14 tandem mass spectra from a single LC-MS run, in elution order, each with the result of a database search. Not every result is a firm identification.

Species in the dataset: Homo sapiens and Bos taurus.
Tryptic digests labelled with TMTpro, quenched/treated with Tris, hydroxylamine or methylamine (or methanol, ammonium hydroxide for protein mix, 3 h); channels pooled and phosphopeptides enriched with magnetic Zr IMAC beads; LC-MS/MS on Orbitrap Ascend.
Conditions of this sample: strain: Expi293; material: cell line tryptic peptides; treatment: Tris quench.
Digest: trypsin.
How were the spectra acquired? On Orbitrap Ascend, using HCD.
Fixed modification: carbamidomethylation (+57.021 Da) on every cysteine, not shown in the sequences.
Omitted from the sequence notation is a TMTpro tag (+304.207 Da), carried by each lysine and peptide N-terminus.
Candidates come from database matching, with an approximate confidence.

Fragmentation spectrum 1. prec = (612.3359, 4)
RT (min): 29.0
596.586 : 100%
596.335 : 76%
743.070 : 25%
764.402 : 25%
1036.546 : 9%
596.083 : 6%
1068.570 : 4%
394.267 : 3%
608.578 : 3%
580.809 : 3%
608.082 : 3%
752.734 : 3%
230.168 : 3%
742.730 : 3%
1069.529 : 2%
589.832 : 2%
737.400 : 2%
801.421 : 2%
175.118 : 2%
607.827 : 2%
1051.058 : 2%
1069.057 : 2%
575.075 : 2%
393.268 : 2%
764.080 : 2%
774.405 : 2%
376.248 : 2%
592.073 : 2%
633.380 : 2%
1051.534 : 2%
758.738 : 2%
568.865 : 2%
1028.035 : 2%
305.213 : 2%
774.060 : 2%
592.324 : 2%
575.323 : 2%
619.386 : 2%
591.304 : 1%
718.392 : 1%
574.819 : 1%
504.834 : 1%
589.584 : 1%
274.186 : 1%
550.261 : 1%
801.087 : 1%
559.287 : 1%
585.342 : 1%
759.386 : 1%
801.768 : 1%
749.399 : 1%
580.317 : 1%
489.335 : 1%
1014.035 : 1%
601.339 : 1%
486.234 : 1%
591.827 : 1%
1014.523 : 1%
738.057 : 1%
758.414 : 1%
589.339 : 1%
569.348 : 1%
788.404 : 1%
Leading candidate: ALSKQEM[+15.9949]ASASSSQR[+28.0313]GR 0.35; or something else 0.65
Peak identities: y1 175.118, whole tag 305.213, b1 376.248, b2 489.335, b4++ 504.834, b5++ 568.865, prec-CH4SO++++ 596.335, prec-CH4SO++++ iso1 596.586, prec-H2O++++ 607.827, prec-NH3++++ 608.082, b6++ 633.380, y6 718.392, y7-NH3 788.404

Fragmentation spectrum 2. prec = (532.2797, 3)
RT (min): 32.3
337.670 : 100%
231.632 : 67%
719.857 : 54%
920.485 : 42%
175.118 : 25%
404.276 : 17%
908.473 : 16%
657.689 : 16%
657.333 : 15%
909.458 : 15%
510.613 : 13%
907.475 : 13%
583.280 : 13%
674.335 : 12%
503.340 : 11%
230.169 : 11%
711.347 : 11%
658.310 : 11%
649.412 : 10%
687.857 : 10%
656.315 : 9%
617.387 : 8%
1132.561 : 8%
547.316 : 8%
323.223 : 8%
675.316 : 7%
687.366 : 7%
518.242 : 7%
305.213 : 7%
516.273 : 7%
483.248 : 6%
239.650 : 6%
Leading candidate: VVNTSDPDMRR picked at isotope +1 0.98
PTMs: only the fixed ones
Molecular formula: C59[13C]7H113N19[15N]2O22S
Cleavages seen: 6 of 10
Peak identities: y1 175.118, y3++ 231.632, whole tag 305.213, y5++ 337.670, b1 404.276, b2 503.340, b3 617.387, y5-H2O 656.315, y5 674.335, b6 920.485, b8 1132.561

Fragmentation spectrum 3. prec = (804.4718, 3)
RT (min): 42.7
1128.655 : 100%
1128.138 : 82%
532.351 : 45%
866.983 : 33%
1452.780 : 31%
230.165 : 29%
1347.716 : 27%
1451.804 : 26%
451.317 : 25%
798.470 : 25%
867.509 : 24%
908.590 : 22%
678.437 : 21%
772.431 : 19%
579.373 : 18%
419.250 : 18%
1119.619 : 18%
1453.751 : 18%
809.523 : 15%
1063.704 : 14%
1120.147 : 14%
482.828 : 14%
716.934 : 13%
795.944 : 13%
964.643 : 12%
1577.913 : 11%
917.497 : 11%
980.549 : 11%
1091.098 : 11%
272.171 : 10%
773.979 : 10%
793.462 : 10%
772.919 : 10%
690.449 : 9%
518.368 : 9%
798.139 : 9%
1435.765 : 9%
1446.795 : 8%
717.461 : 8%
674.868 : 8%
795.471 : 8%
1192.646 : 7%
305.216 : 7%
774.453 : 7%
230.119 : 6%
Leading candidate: NLKVPSGQNADVQK picked at isotope +1 0.99
PTMs: only the fixed ones
Molecular formula: C87[13C]21H183N23[15N]6O31
Cleavages seen: 10 of 13
Taxon: Homo sapiens
Peak identities: b1 419.250, y1 451.317, b3++ 482.828, b2 532.351, y2 579.373, y3 678.437, b8++ 716.934, b9++ 773.979, y4 793.462, prec-H2O+++ 798.139, prec-NH3+++ 798.470, b11++ 866.983, b3 964.643, b13++ 980.549, b4 1063.704, y10 1347.716, y11 1446.795

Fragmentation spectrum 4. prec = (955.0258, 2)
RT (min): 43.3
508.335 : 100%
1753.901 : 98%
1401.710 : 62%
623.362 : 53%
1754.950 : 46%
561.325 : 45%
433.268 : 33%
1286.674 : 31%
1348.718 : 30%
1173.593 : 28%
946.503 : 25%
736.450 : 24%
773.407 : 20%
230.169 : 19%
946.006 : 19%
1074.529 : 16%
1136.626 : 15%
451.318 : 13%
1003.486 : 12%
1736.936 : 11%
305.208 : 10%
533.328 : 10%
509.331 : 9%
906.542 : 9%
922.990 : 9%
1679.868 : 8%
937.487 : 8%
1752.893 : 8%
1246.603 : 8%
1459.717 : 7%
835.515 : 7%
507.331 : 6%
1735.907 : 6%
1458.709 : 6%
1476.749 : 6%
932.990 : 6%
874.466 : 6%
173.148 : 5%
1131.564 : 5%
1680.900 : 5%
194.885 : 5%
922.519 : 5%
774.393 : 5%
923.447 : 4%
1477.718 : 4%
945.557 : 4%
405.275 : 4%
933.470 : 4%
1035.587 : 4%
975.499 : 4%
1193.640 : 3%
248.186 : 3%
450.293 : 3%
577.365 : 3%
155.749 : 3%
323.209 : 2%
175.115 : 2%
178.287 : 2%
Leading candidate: QQPDTEAVLN[+0.9840]GK 0.99
PTMs: deamidation on N10
Molecular formula: C70[13C]14H139N17[15N]4O28
Cleavages seen: 10 of 11
Peak identities: a1 405.275, b1 433.268, y1 451.318, y2 508.335, a2 533.328, b2 561.325, y3 623.362, y4 736.450, b4 773.407, y5 835.515, b5 874.466, y6 906.542, prec-H2O++ 946.006, prec-NH3++ 946.503, a6 975.499, b6 1003.486, y7 1035.587, b7 1074.529, y8 1136.626, b8 1173.593, b9 1286.674, y10 1348.718, b10 1401.710, b11 1458.709, y11-NH3 1459.717, y11 1476.749

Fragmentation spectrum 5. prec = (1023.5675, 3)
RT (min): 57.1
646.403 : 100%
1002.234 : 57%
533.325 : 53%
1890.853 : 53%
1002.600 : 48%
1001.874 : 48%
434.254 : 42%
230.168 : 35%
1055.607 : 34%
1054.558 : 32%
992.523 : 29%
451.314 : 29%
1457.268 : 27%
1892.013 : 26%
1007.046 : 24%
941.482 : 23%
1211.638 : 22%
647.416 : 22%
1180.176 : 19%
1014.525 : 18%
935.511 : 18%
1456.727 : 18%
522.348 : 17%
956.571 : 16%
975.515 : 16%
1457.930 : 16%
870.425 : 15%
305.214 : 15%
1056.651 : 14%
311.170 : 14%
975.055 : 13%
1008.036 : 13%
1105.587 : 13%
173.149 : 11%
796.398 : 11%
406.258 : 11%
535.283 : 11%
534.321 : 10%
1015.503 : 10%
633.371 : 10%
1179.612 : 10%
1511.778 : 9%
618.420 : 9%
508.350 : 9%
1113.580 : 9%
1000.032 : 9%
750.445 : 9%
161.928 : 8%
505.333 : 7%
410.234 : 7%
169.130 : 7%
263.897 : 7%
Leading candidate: EVIPVNVPEAQEEM[+15.9949]KEVAK picked at isotope +1 0.90
PTMs: oxidation on M14
Molecular formula: C117[13C]21H230N26[15N]6O42S
Cleavages seen: 8 of 18
Taxon: Homo sapiens
Peak identities: whole tag 305.214, internal-PVN 311.170, a1 406.258, internal-PVNV 410.234, b1 434.254, y1 451.314, a2 505.333, y2 522.348, b2 533.325, a3 618.420, b3 646.403, b6 956.571, y12++ 1007.046, y14++ 1113.580, y16++ 1211.638

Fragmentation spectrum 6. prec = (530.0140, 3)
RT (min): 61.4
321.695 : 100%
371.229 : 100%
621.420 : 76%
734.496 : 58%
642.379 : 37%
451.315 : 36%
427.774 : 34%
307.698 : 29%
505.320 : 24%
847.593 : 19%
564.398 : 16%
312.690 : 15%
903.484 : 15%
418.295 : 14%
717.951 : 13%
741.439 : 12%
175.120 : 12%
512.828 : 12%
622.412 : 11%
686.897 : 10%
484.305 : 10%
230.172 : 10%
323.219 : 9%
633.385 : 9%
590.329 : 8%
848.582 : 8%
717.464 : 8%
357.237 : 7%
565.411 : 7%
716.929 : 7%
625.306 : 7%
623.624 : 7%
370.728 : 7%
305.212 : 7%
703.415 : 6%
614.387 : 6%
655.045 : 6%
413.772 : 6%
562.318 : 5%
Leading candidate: ISHVIIGLK 0.99
PTMs: only the fixed ones
Molecular formula: C62[13C]14H132N14[15N]4O17
Cleavages seen: 7 of 8
Peak identities: whole tag 305.212, b3-H2O++ 312.690, b3++ 321.695, b4++ 371.229, b1 418.295, b5++ 427.774, y1 451.315, b7++ 512.828, y2 564.398, a3 614.387, y3 621.420, b3 642.379, y4 734.496, y5 847.593

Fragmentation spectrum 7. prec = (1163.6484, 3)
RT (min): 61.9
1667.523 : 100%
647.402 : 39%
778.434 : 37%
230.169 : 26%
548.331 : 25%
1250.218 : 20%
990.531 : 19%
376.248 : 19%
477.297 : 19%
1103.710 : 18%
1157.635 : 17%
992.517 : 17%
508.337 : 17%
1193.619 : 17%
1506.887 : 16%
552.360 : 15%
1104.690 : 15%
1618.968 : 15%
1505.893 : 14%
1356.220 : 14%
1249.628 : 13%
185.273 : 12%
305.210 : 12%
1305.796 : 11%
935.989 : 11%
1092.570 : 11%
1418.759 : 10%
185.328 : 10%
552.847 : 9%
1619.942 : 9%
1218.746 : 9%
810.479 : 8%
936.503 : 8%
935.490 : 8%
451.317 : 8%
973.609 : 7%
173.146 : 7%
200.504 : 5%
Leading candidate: ATAVMPDGQFKDISLSDYKGK picked at isotope +1 0.70; or ATAVMPDGQ[+0.9840]FKDISLSDYKGK 0.30
Taxon: Homo sapiens
Peak identities, assuming the first: b1 376.248, y1 451.317, b2 477.297, y2 508.337, b3 548.331, y4++ 552.360, b4 647.402, b5 778.434, b12++ 935.490, b12++ iso1 935.989, b7 990.531, y4 1103.710, prec-NH3+++ 1157.635, y5 1218.746, y8 1505.893, y8 iso1 1506.887, y9 1618.968

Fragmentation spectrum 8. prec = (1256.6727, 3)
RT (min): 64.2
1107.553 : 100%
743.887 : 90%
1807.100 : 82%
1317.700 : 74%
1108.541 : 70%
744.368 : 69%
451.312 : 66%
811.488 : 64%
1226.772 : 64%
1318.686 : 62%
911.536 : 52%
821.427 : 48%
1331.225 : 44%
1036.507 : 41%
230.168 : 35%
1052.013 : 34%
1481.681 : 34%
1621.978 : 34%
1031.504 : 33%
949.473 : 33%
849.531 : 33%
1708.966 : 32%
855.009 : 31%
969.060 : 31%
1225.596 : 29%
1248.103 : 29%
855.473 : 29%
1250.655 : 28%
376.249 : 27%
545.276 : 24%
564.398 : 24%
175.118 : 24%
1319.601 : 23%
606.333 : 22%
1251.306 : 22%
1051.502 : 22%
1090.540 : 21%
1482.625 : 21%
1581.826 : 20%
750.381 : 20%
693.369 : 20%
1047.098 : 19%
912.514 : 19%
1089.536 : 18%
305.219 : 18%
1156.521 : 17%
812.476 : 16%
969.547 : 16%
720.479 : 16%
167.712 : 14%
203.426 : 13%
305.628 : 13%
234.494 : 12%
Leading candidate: ATESGAQSAPLPMEGVDISPKQDEGVLK picked at isotope +1 0.99
PTMs: only the fixed ones
Molecular formula: C145[13C]21H275N35[15N]6O54S
Cleavages seen: 18 of 27
Taxon: Homo sapiens
Peak identities: b1 376.249, y1 451.312, y2 564.398, b3 606.333, b4 693.369, y4 720.479, b5 750.381, y9++ 811.488, b6 821.427, y5 849.531, y10++ 855.009, y11++ 911.536, b7 949.473, y12++ 969.060, b8 1036.507, y14++ 1047.098, b9-H2O 1089.536, b9-NH3 1090.540, b9 1107.553, prec-NH3+++ 1250.655, b11 1317.700, y9 1621.978, y10 1708.966

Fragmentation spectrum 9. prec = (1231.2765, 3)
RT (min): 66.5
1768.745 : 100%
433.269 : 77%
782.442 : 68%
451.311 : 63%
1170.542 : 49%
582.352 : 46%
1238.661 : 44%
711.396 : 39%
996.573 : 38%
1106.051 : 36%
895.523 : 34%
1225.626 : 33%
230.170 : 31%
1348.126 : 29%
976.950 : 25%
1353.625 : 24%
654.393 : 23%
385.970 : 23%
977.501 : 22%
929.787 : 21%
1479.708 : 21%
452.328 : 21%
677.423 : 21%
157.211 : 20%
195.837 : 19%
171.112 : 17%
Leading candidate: QPSKEEEEEEEEEQLNQTLAEMK picked at isotope +2 0.55; or QPSKEEEEEEEEEQ[+0.9840]LNQTLAEMK picked at isotope +1 0.30; or something else 0.15
Taxon: Homo sapiens
Peak identities, assuming the first: b1 433.269, y1 451.311, y2 582.352, y3 711.396, y4 782.442, y5 895.523, y6 996.573, y8 1238.661

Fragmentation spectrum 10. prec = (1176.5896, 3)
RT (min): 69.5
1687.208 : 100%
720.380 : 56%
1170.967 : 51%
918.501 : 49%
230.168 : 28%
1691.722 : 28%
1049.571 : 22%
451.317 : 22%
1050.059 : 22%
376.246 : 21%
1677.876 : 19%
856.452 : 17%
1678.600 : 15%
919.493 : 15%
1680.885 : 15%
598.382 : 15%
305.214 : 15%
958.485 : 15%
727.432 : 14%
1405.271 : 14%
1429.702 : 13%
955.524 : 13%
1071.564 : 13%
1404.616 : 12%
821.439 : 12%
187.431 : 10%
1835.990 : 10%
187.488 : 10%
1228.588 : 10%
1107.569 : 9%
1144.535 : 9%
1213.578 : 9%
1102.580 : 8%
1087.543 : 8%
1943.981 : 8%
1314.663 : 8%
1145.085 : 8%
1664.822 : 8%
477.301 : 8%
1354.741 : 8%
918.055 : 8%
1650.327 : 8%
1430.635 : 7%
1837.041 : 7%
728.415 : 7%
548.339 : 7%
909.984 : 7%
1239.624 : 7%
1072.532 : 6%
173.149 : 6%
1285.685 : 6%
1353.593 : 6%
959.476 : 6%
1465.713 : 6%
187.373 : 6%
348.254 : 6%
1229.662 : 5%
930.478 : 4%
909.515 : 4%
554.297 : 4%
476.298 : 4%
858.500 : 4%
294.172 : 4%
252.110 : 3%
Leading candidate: ATAGDTHLGGEDFDNRLVNHFVEEFK picked at isotope +1 0.98
PTMs: only the fixed ones
Molecular formula: C144[13C]14H238N38[15N]4O49
Cleavages seen: 17 of 25
Peak identities: whole tag 305.214, a1 348.254, b1 376.246, y1 451.317, b2 477.301, b3 548.339, y2 598.382, b5 720.380, y3 727.432, b6 821.439, y4 856.452, y12-H2O++ 909.515, y12-NH3++ 909.984, y12++ 918.501, y5 955.524, b7 958.485, y14++ 1049.571, b8 1071.564, b18++ 1087.543, b19++ 1144.535, y18++ 1228.588, b11 1314.663, b12 1429.702, y12 1835.990

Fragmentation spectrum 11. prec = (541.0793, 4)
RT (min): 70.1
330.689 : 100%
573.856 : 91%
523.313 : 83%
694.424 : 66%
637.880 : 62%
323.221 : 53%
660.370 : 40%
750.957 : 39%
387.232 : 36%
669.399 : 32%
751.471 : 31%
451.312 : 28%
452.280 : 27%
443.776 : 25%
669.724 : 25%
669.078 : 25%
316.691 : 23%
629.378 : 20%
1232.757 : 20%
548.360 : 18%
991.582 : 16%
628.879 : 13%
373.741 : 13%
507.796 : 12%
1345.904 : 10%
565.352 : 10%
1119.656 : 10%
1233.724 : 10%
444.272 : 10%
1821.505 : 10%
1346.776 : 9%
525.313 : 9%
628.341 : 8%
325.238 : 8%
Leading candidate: FAHLLQPIRDLTK picked at isotope +1 0.99
PTMs: only the fixed ones
Molecular formula: C88[13C]14H168N22[15N]4O24
Cleavages seen: 7 of 12
Taxon: Homo sapiens
Peak identities: b3++ 330.689, b4++ 387.232, b5++ 443.776, y1 451.312, b1 452.280, b6++ 507.796, b2 523.313, y7-NH3++ 565.352, y7++ 573.856, y8-H2O++ 628.879, y8-NH3++ 629.378, y8++ 637.880, b3 660.370, y9++ 694.424, y10++ 750.957

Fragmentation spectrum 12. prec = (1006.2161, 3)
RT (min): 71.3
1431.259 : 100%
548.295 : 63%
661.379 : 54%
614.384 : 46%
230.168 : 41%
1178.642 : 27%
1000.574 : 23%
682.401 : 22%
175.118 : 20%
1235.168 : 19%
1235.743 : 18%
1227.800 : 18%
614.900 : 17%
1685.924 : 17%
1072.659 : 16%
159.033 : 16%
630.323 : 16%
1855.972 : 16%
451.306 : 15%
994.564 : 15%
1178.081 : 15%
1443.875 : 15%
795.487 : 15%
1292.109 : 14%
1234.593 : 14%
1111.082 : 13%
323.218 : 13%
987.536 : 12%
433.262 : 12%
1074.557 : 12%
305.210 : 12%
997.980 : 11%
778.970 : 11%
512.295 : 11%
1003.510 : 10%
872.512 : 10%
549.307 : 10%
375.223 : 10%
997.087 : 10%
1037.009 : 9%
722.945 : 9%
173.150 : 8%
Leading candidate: QDLPNAMNAAEITDKLGLHSLR picked at isotope +1 0.90
PTMs: only the fixed ones
Molecular formula: C118[13C]14H221N33[15N]4O40S
Cleavages seen: 10 of 21
Peak identities: y1 175.118, y4 512.295, b2 548.295, y8++ 614.384, b3 661.379, y6 682.401, y11++ 778.970, y7 795.487, b7 1074.557, b15++ 1111.082, y8 1227.800, y10 1443.875

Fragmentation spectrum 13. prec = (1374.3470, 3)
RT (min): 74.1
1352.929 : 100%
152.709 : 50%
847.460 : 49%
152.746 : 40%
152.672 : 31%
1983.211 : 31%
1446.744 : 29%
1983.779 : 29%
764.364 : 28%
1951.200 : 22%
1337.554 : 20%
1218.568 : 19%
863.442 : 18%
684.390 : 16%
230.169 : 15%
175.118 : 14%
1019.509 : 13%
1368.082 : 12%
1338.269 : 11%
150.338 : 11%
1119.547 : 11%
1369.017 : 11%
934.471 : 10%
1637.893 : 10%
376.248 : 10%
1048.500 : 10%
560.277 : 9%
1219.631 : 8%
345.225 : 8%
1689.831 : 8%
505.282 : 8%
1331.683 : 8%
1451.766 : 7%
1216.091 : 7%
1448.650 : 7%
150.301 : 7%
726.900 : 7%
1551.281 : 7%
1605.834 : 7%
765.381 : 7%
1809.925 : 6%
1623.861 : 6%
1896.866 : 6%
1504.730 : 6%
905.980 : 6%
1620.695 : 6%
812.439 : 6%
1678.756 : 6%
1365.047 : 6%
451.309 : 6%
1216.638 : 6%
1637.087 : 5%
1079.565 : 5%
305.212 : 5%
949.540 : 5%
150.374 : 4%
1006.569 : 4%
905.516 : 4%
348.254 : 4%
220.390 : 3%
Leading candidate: AEGSDVANAVLDGADCIM[+15.9949]LSGETAKGDYPLEAVR picked at isotope +2 0.90
PTMs: oxidation on M18
Molecular formula: C162[13C]14H286N42[15N]4O62S2
Cleavages seen: 17 of 33
Peak identities: y1 175.118, whole tag 305.212, y3 345.225, a1 348.254, b1 376.248, b2 505.282, y6 684.390, b5 764.364, y12++ 812.439, y7 847.460, b6 863.442, b7 934.471, y9 1019.509, b8 1048.500, b9 1119.547, b11 1331.683, b12 1446.744, y12 1623.861, b15 1689.831, y14 1809.925

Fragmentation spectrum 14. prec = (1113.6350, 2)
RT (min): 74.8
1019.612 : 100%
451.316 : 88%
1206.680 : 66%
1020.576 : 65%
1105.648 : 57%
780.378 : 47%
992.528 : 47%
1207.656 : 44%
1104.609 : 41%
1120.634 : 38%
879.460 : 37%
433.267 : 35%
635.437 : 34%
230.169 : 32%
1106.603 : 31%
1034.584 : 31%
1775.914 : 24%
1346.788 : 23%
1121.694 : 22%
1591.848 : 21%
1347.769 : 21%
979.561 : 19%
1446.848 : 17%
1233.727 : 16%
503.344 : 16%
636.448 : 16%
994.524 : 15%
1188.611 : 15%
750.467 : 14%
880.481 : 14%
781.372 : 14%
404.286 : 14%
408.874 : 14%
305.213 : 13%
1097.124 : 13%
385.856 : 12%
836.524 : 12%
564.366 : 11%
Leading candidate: QMTDVLLTPATDALK picked at isotope +1 0.99
PTMs: only the fixed ones
Molecular formula: C86[13C]14H171N19[15N]4O30S
Cleavages seen: 9 of 14
Taxon: Homo sapiens
Peak identities: whole tag 305.213, b1 433.267, y1 451.316, y3 635.437, y4 750.467, b4 780.378, b5 879.460, b6 992.528, y7 1019.612, prec-NH3++ 1104.609, y8 1120.634, b8 1206.680, y9 1233.727, y10 1346.788